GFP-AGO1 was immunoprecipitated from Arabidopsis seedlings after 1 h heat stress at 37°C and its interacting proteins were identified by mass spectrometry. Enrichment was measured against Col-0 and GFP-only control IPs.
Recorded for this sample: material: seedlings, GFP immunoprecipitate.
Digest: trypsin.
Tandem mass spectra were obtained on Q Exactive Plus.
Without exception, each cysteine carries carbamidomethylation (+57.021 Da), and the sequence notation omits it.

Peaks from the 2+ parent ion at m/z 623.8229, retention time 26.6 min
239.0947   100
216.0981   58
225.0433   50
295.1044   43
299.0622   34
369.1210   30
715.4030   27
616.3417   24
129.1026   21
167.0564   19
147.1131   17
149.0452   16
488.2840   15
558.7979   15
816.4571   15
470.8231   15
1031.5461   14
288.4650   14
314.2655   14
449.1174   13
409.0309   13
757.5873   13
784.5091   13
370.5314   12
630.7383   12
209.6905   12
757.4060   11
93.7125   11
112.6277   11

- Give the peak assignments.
  216.0981 b2, 715.4030 y6, 616.3417 y5, 129.1026 y1-H2O, 147.1131 y1, 488.2840 y4, 816.4571 y7, 1031.5461 y9

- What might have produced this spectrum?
  1. TNTNTVQNVQK	99%

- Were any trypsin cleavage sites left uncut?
  Missed cleavages: none.